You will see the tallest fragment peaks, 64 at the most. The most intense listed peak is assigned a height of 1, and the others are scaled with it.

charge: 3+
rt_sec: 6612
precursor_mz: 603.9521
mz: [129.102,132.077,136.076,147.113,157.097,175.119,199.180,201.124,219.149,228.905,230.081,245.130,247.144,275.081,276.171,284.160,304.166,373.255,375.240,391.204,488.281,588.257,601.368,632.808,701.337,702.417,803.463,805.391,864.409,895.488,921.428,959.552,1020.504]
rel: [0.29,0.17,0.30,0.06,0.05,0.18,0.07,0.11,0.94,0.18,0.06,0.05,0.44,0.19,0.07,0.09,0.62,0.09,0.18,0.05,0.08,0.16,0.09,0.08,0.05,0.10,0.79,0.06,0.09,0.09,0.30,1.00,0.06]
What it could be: {"NC(+57.02)LASPFVGYLSGHC(+57.02)K": "99%"}
Chemical formula: C79H120N22O23S2; Matched intensity: 22%; Backbone bonds with an ion: 8 of 15; From protein: DUF19 domain-containing protein (CELE_T19B10.2, Q22562); Position in protein: 195-210; Neutral mass: 1808.834 Da; Order not shown by the fragments: N1-C2, L3-S5, P6-F7, S12-C15
Assignments: [(129.102, "y1-H2O"), (136.076, "imm(Y)"), (147.113, "y1"), (275.081, "b2"), (588.257, "y5"), (632.808, "y11++"), (701.337, "y6"), (864.409, "y7"), (921.428, "y8"), (1020.504, "y9")]
Likely interfering peptide: VFGVTTLDVVR/2 at m/z 603.35, with y1 175.119, b2 247.144, b3 304.166, y3 373.255, y4 488.281, y5 601.368, y6 702.417, y7 803.463, y9 959.552

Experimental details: The sample is from Caenorhabditis elegans. Sample conditions: material: whole animals, neuronal proteins labelled by TurboID; genotype: pkc-1(nj3) loss of function; pan-neuronal TurboID; time: young adult; extract: streptavidin-enriched proteins, total peptides. The digesting enzyme was trypsin. Instrument used: Q Exactive HF. Fragmentation used: HCD.